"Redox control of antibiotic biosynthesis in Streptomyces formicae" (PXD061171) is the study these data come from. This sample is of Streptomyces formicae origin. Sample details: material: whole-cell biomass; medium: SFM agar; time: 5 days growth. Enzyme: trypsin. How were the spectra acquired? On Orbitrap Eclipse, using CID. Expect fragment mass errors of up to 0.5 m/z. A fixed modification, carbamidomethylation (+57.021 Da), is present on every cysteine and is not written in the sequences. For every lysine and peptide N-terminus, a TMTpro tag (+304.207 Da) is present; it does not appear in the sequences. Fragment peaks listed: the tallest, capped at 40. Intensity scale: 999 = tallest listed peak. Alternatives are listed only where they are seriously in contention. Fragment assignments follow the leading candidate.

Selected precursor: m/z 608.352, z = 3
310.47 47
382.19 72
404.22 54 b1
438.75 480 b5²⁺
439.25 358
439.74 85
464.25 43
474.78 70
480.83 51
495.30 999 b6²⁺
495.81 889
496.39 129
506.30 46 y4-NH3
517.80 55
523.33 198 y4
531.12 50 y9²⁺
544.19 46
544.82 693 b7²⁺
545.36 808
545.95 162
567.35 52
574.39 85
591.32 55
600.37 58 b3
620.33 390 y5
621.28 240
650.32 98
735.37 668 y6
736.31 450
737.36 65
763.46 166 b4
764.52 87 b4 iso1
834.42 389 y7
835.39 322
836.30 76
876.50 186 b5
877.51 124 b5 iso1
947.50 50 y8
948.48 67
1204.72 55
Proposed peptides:
#1 VPVYLIVDPYQGR, probability 99%
Modifications: only the fixed ones
Chemical formula: C80[13C]7H136N18[15N]2O22
Monoisotopic mass: 1822.0314 Da
Matched intensity: 51%
Bond coverage: 8 of 12
Protein: Putative restriction endonuclease domain-containing protein (KY5_3611, A0A291QAB6)
Order taken from the database: P2-V3, Y10-R13